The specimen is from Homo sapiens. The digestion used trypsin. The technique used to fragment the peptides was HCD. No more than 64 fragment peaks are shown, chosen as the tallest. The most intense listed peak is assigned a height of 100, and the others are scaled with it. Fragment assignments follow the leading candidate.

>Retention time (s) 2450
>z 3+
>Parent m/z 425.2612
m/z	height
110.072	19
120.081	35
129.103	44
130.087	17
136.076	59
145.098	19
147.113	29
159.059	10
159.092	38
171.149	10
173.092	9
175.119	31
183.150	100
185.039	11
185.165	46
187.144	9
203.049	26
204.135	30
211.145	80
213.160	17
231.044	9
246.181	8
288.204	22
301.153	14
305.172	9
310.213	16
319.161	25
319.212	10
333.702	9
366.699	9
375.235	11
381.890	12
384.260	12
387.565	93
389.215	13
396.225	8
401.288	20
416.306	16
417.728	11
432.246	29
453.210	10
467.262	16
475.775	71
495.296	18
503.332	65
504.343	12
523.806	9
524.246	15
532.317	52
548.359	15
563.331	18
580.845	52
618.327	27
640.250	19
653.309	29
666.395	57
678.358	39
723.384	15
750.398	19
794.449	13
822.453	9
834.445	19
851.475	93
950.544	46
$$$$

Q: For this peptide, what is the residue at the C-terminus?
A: Lysine, i.e. K.

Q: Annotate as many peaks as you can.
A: {"147.113": "y1", "503.332": "y4", "666.395": "y5", "333.702": "y5++", "794.449": "y6", "851.475": "y7", "950.544": "y8", "475.775": "y8++", "532.317": "y9++", "580.845": "y10++", "387.565": "y10+++", "211.145": "b2", "129.103": "y1-H2O", "130.087": "y1-NH3", "389.215": "y6-NH3++", "834.445": "y7-NH3", "417.728": "y7-NH3++", "467.262": "y8-NH3++", "523.806": "y9-NH3++", "183.150": "a2", "185.165": "int(LV-CO)", "213.160": "int(LV)", "310.213": "int(PLV)", "495.296": "int(PLVGQ)", "136.076": "Y immonium"}

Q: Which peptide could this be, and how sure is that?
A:
  LPLVGQYSLRK 99%